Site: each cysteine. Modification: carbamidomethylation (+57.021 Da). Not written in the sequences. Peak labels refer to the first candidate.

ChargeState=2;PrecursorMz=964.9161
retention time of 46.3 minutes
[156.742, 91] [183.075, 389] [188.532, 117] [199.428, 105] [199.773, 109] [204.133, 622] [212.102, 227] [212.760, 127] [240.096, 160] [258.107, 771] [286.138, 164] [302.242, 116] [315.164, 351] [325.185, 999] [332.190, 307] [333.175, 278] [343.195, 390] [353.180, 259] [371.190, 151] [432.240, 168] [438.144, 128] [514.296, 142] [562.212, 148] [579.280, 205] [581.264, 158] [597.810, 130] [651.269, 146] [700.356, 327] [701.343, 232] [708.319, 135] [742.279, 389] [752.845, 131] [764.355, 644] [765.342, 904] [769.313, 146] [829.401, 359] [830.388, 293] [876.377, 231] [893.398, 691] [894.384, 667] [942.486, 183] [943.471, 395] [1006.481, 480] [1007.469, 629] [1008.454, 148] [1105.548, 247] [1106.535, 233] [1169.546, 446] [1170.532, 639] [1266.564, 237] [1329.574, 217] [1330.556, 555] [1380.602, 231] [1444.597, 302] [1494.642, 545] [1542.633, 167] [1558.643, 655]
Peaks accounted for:
765.342 y7
258.107 b3
894.384 y8
1558.643 y13
1170.532 y10
1007.469 y9
204.133 y2
1330.556 y11
1494.642 y13-CH4SO
943.471 y9-CH4SO
343.195 a4
742.279 b7-NH3
183.075 b2-H2O
315.164 y3-H2O
1444.597 y12
830.388 y8-CH4SO
333.175 y3
353.180 b4-H2O
1266.564 y11-CH4SO
1106.535 y10-CH4SO
701.343 y7-CH4SO
876.377 y8-H2O
1380.602 y12-CH4SO
579.280 y5
432.240 y4
286.138 internal VQ(+0.98)G
240.096 b3-H2O
581.264 b6-H2O
371.190 b4
708.319 y6
438.144 internal NCY
Proposed sequence: EAGINNCYLEGEM(+15.99)VQ(+0.98)GK - good, 95%
Elemental formula: C79H125N21O31S2; Precursor mass error: -6.0 ppm; Explained intensity: 62%; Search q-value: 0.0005

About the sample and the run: enzyme=trypsin. MS2 spectra: HCD, acquired on Orbitrap Fusion Lumos.